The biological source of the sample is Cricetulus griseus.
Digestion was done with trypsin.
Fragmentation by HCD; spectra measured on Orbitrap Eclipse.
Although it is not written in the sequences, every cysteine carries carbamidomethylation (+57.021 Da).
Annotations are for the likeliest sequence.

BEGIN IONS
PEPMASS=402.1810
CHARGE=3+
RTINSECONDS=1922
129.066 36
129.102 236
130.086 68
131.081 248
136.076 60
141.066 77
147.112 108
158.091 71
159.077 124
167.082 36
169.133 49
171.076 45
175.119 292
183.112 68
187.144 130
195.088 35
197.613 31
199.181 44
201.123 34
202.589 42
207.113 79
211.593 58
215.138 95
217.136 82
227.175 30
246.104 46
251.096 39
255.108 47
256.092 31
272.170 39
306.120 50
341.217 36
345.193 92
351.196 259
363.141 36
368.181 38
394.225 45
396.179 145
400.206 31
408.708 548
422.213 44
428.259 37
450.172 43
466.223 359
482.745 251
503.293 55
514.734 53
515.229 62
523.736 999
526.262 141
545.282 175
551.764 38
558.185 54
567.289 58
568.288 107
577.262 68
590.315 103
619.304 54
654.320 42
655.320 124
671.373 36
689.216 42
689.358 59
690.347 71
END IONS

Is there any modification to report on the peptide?
The answer is no.

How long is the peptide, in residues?
Peptide length = 10 residues.

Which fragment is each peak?
a2	131.081
b2-H2O	141.066
y1-NH3	158.091
b2	159.077
y1	175.119
b3-H2O	256.092
y5++	351.196
precursor-H2O+++	396.179
y6++	408.708
y7++	466.223
y8-H2O++	514.734
y8++	523.736
y4	545.282

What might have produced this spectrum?
GTDDDRPSWR, probability 99%